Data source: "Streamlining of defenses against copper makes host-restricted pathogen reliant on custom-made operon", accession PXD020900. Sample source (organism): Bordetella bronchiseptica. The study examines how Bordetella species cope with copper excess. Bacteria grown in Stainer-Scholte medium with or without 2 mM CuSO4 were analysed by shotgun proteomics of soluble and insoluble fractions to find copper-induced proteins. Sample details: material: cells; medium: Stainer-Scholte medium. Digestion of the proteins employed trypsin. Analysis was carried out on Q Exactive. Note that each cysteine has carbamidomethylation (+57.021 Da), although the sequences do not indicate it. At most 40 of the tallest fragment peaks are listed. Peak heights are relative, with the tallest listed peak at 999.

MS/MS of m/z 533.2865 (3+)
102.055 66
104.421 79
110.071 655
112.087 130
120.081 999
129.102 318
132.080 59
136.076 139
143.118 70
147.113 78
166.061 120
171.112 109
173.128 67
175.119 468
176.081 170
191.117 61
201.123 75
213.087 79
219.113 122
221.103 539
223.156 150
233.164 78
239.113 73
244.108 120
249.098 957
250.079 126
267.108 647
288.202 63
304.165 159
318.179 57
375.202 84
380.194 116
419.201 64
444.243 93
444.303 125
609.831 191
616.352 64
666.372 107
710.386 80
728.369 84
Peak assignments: 175.119 (y1); 444.303 (y3); 616.352 (y5); 609.831 (y11²⁺); 666.372 (y12²⁺); 267.108 (b2); 380.194 (b3); 219.113 (b4²⁺); 728.369 (y6-NH3); 249.098 (b2-H2O); 419.201 (b4-H2O); 102.055 (a1); 239.113 (a2); 143.118 (internal IG-CO); 171.112 (internal IG); 304.165 (internal GVF); 318.179 (internal VFA); 375.202 (internal GVFA); 110.071 (Imm-H); 112.087 (Imm-R-NH3); 120.081 (Imm-F)
Proposed sequence: EHIGVFAVEGDLRR 90%
Modified residues: none | Elemental formula: C70H112N22O21 | Calculated monoisotopic mass: 1596.8372 Da | Precursor error: +0.3 ppm | Share of listed intensity explained: 68% | Bond coverage: 6 of 13 | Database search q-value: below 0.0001